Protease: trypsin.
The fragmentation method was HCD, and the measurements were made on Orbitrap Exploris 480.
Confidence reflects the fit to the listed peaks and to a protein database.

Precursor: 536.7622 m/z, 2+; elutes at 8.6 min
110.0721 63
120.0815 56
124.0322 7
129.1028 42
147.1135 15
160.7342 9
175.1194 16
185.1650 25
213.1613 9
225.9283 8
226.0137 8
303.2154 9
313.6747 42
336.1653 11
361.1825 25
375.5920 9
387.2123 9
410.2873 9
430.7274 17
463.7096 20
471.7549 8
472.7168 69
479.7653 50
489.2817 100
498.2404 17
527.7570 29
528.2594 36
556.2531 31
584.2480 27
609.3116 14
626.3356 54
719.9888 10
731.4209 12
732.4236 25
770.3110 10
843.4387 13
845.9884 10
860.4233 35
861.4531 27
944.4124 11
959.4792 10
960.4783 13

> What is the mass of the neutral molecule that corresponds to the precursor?
M = (m/z − 1.00728) × 2 = 1071.510 Da.

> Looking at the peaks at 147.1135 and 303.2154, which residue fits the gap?
Observed difference: 156.1019. Matching residue: arginine (R). Residue mass: 156.1011.

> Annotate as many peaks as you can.
H immonium = 110.07, F immonium = 120.08, y(1)-H2O = 129.10, y(1) = 147.11, y(2) = 303.22, y(5)++ = 313.67, y(6)++ = 387.21, y(7)++ = 430.73, b(8)++ = 463.71, y(4) = 489.28, precursor-H2O++ = 527.76, precursor-NH3++ = 528.26, a(5) = 556.25, b(5) = 584.25, y(5)-NH3 = 609.31, y(5) = 626.34, b(7) = 770.31, y(7) = 860.42

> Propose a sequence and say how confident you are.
{"(pyro)-QTSFHGERK": "probable"}